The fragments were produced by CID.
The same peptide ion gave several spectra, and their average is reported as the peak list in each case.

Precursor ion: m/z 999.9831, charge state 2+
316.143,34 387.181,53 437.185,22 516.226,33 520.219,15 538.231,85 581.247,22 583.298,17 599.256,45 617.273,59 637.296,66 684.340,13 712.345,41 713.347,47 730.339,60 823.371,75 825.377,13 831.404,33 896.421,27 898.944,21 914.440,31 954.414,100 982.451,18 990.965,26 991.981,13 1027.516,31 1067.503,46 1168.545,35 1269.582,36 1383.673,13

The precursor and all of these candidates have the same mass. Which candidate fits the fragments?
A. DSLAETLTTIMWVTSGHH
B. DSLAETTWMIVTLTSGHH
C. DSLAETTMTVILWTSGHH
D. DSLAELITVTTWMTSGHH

A = DSLAETLTTIMWVTSGHH. b and y ions with a match: 15 for A, 7 for B, 7 for C and 6 for D.

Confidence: 0.99
Assignments:
316.143	b3
387.181	b4
437.185	y4
516.226	b5
520.219	y5-H2O
538.231	y5
599.256	b6-H2O
617.273	b6
637.296	y6
712.345	b7-H2O
730.339	b7
823.371	y7
831.404	b8
898.944	y16^2
914.440	b9-H2O
954.414	y8
990.965	parent-H2O^2
1027.516	b10-H2O
1067.503	y9
1168.545	y10
1269.582	y11